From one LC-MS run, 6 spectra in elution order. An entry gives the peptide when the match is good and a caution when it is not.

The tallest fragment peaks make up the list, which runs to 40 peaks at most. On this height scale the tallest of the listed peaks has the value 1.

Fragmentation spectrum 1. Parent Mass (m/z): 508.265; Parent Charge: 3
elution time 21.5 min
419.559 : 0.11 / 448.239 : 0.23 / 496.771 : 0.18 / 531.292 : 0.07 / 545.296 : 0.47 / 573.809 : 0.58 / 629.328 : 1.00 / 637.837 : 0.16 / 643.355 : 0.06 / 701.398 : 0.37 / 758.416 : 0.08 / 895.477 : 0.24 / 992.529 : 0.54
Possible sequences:
1) TFQGPPH[+57.0215]GIQVER, 0.70
Peak assignments:
- y7²⁺, 448.24
- y8²⁺, 496.77
- y4, 531.29
- y9²⁺, 545.30
- y10²⁺, 573.81
- y11-NH3²⁺, 629.33
- y11²⁺, 637.84
- y6, 701.40
- y7, 895.48
- y8, 992.53

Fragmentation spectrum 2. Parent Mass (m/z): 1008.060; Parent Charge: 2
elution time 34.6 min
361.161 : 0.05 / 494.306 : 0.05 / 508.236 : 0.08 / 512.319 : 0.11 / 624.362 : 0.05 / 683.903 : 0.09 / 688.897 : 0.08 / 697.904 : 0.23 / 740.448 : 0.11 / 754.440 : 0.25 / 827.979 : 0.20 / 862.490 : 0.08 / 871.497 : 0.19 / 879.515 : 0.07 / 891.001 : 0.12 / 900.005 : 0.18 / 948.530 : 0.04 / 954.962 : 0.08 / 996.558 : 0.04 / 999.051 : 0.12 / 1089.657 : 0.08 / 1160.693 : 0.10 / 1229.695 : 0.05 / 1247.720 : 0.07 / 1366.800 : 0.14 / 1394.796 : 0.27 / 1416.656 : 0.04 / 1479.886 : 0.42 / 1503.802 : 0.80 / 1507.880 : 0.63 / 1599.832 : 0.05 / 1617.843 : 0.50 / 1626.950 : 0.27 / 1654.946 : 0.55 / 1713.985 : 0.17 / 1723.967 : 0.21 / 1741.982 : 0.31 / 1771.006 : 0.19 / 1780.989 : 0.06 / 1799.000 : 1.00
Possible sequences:
1) VGLKNPNRPIASFIFSGPT, 0.99
Peak assignments:
- b5-H2O, 494.31
- y5, 508.24
- b5, 512.32
- b12²⁺, 624.36
- b13-H2O²⁺, 688.90
- b13²⁺, 697.90
- b14²⁺, 754.44
- b15²⁺, 827.98
- b8-NH3, 862.49
- b16²⁺, 871.50
- b8, 879.52
- b17-H2O²⁺, 891.00
- b17²⁺, 900.01
- b18²⁺, 948.53
- precursor-H2O²⁺, 999.05
- b10, 1089.66
- b11, 1160.69
- b12, 1247.72
- a13, 1366.80
- b13, 1394.80
- a14, 1479.89
- y14, 1503.80
- b14, 1507.88
- y15-H2O, 1599.83
- y15, 1617.84
- a15, 1626.95
- b15, 1654.95
- a16, 1713.99
- b16-H2O, 1723.97
- b16, 1741.98
- a17, 1771.01
- b17-H2O, 1780.99
- b17, 1799.00

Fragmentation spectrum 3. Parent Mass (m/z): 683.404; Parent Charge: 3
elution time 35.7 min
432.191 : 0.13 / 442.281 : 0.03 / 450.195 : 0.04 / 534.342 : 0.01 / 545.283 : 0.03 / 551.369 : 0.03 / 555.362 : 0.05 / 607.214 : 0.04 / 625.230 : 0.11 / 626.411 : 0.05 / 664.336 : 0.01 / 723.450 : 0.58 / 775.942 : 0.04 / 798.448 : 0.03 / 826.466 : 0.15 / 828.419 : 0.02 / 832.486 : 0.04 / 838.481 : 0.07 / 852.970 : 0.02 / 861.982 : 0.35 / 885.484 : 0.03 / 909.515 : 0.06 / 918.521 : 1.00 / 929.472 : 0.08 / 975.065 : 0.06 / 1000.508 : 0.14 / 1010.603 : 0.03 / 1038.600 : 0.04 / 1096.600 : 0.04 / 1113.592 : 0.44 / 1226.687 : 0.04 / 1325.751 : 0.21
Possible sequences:
1) VILATNRIESLDPALLRPG, 0.99
Peak assignments:
- y4, 442.28
- int(PALLR), 551.37
- y5, 555.36
- y7, 723.45
- y14²⁺, 775.94
- y15²⁺, 826.47
- y8, 838.48
- y16-H2O²⁺, 852.97
- y16²⁺, 861.98
- y17-H2O²⁺, 909.52
- y17²⁺, 918.52
- y18²⁺, 975.07
- b9, 1010.60
- y10, 1038.60
- b12, 1325.75

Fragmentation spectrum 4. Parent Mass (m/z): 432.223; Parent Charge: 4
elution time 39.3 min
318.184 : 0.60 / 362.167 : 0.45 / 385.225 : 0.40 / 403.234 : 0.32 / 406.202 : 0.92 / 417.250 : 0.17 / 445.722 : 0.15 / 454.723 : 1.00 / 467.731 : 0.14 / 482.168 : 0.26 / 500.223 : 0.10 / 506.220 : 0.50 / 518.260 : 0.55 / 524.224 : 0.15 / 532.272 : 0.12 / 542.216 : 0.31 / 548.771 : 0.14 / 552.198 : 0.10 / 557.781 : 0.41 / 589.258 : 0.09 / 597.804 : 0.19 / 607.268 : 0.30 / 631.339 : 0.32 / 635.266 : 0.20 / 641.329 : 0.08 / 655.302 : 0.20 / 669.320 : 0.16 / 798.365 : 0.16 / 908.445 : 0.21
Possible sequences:
1) AVFVDLEPTVIDEVR + an aluminium ion in place of three protons (+23.958 Da) (site open), 0.90
Peak assignments:
- b3, 318.18
- y3-H2O, 385.23
- y3, 403.23
- b4, 417.25
- y4, 518.26
- b5, 532.27
- y10²⁺, 597.80
- y5, 631.34
- y11²⁺, 655.30
- b7, 798.37

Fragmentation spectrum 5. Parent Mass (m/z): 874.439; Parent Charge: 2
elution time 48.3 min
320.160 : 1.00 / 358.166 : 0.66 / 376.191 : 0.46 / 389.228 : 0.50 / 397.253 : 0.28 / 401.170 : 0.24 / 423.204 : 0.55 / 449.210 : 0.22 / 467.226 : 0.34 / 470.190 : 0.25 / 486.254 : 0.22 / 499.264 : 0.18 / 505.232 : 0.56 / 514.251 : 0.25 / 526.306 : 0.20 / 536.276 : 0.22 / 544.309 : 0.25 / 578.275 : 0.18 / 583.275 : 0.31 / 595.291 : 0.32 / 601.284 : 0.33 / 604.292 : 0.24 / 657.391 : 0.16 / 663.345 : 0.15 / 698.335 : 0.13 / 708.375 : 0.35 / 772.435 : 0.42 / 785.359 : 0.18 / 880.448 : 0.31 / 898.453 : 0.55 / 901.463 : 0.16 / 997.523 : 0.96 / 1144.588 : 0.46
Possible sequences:
1) VADDLSPSIVFIDEID, 0.99
Peak assignments:
- y3-H2O, 358.17
- b4, 401.17
- a5, 486.25
- int(FIDE), 505.23
- b5, 514.25
- b6-H2O, 583.28
- b6, 601.28
- y5, 604.29
- b7, 698.34
- b8, 785.36
- b9-H2O, 880.45
- b9, 898.45
- b10, 997.52
- b11, 1144.59

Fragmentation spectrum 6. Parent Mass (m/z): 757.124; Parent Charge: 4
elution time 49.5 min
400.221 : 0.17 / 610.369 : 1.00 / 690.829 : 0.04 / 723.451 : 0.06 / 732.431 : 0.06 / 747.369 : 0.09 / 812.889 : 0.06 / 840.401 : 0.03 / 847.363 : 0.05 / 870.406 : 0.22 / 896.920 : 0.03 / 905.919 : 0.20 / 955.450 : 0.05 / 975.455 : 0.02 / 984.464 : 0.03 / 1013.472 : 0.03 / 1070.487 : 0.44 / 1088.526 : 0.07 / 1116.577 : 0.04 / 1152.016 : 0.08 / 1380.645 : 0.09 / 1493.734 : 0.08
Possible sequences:
1) GDNKW[+31.9898]VDKIYELMDAVDDYIPIPQR, 0.80
Peak assignments:
- y5, 610.37
- b11²⁺, 690.83
- y6, 723.45
- b12²⁺, 747.37
- b13²⁺, 812.89
- b7, 847.36
- b14²⁺, 870.41
- b15-H2O²⁺, 896.92
- b15²⁺, 905.92
- b16²⁺, 955.45
- b8, 975.46
- b18²⁺, 1070.49
- b9, 1088.53
- y9, 1116.58
- b19²⁺, 1152.02
- b11, 1380.65
- b12, 1493.73

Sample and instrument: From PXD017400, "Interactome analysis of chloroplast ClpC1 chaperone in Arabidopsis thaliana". The sample was sourced from Arabidopsis thaliana. In vivo substrate trapping of the chloroplast chaperone CLPC1 in Arabidopsis thaliana. Rosette leaf extracts from plants expressing STREPII-tagged CLPC1 wild type or a Walker B trap mutant were affinity purified and analysed by gel-slice LC-MS/MS to find enriched interactors. Strep-Tactin XT affinity purification, SDS-PAGE, 6 gel slices per lane, in-gel trypsin digestion, nanoLC C18 100 min gradient, Q Exactive data-dependent MS/MS. Protein cleavage by trypsin. The experiment used Q Exactive as its mass spectrometer.